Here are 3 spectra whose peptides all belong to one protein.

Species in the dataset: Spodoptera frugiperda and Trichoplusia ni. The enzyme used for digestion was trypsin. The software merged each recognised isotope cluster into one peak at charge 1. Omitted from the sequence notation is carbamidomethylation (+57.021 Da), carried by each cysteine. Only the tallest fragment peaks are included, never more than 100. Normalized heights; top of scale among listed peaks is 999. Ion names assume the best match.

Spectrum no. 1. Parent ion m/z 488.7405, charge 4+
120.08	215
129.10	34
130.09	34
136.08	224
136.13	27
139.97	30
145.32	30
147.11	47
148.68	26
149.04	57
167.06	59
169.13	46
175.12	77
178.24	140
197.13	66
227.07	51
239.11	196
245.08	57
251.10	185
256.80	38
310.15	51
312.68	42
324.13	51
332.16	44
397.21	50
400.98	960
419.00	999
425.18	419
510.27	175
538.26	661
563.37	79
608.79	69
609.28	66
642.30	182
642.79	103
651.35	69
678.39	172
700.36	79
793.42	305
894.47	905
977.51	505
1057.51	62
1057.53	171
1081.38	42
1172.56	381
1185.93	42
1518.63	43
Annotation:
y1: 175.12
y4: 563.37
y5: 678.39
y6: 793.42
y6^2+: 397.21
y7: 894.47
y8: 1057.53
y9: 1172.56
b2: 239.11
b3: 310.15
b4: 425.18
b5: 538.26
b6: 651.35
y10-H2O^2+: 642.30
y10-NH3^2+: 642.79
b13-H2O: 1518.63
a5: 510.27
int ED-H2O: 227.07
int ED: 245.08
int HAD: 324.13
F immonium: 120.08
Y immonium: 136.08
Proposed sequence: THADIIEDYTDDFIKR (high, 99%)

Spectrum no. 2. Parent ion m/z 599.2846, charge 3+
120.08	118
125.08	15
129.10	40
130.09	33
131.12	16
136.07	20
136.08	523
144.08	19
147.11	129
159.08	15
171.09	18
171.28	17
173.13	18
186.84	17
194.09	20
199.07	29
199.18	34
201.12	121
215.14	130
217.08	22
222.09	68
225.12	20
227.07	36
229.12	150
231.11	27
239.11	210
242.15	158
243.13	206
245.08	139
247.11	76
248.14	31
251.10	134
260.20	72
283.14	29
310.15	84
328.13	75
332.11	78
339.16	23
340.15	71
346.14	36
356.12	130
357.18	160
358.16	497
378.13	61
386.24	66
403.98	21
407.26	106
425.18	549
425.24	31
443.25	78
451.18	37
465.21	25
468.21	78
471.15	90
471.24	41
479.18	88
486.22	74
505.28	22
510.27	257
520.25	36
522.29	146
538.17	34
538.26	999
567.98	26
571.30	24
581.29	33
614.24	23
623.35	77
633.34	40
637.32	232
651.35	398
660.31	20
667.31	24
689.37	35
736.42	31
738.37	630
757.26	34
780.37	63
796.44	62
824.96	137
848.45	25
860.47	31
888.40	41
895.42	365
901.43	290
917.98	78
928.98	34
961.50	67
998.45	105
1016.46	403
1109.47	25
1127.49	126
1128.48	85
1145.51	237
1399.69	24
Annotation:
y1: 147.11
y2: 260.20
y3: 407.26
y4: 522.29
y5: 637.32
y6: 738.37
y7: 901.43
y8: 1016.46
y9: 1145.51
b2: 239.11
b3: 310.15
b4: 425.18
b5: 538.26
b6: 651.35
b8: 895.42
y1-H2O: 129.10
y1-NH3: 130.09
y8-H2O: 998.45
y9-H2O: 1127.49
y9-NH3: 1128.48
b5-H2O: 520.25
b6-H2O: 633.34
a5: 510.27
a6: 623.35
int DI-CO: 201.12
int IE-CO: 215.14
int IE-H2O: 225.12
int ED-H2O: 227.07
int DI: 229.12
int IE: 243.13
int ED: 245.08
int TDD: 332.11
int IED-H2O: 340.15
int IED: 358.16
int DDF: 378.13
int DIIE: 471.24
int TDDF: 479.18
F immonium: 120.08
Y immonium: 136.08
Proposed sequence: THADIIEDYTDDFIK (high, 99%)

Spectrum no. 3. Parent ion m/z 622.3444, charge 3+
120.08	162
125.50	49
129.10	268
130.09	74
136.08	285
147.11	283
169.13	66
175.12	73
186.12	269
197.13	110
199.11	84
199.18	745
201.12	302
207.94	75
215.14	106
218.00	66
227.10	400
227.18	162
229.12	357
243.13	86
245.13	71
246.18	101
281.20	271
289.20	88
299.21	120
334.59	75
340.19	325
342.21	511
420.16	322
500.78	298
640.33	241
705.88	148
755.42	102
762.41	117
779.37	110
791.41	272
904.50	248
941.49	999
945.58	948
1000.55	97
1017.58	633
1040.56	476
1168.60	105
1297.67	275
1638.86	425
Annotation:
y1: 147.11
y2: 246.18
y6: 755.42
y8: 941.49
y9: 1040.56
y10: 1168.60
y11: 1297.67
y12^2+: 705.88
y13^2+: 762.41
y14: 1638.86
b2: 227.18
b3: 342.21
y1-H2O: 129.10
y1-NH3: 130.09
y11-H2O^2+: 640.33
a2: 199.18
int LD-CO: 201.12
int LE-CO: 215.14
int LD: 229.12
int LE: 243.13
Proposed sequence: ILDLLEQVGEHVCLVK (high, 99%)

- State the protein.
  Uridine 5'-monophosphate synthase (LOC113492106, A0A7E5VAA5, Trichoplusia ni).

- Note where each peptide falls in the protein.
  ILDLLEQVGEHVCLVK (256-271), THADIIEDYTDDFIK (272-286), THADIIEDYTDDFIKR (272-287).

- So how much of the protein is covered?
  covered=32; length=473 residues; coverage=7%